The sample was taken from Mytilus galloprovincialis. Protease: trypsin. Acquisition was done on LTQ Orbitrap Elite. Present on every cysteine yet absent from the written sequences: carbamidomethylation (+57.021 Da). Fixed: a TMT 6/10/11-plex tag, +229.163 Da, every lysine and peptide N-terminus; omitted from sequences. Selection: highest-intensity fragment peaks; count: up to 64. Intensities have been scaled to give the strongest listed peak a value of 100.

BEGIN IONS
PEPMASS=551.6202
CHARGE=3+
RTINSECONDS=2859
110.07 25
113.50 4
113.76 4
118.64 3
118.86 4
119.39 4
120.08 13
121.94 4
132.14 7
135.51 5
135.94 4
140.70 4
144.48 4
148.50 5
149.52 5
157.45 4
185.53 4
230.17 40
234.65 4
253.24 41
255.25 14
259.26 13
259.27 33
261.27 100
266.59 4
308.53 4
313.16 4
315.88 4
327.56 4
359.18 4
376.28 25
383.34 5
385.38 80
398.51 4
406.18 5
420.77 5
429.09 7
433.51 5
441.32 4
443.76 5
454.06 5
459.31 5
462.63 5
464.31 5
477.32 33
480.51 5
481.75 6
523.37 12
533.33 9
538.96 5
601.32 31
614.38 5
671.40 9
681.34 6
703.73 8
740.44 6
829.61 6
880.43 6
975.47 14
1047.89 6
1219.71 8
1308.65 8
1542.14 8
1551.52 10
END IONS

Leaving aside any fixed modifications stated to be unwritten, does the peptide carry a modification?
Yes, the following: oxidation on M7.

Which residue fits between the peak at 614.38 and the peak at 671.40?
The spacing comes out at 57.02. That corresponds to glycine (G), residue mass 57.02.

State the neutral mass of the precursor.
Take the m/z, subtract 1.00728, multiply what remains by 3, and you get 1651.839 Da.

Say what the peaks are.
y1 376.28
y2 477.32
y3 614.38
y4 671.40
b4 601.32
y2-H2O 459.31
b8-CH4SO 975.47
imm. H 110.07
imm. F 120.08
whole tag 230.17

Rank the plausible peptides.
AQGDFSM(+15.99)GHTK
Confidence: 99%

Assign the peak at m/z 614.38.
The signal at m/z 614.38 corresponds to y3, namely the last 3 residues (HTK), charge 1+.

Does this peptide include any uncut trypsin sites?
None present.

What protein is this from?
Heterogeneous nuclear ribonucleoprotein R (MGAL_10B033442, A0A8B6EPK5), residues 553 to 563.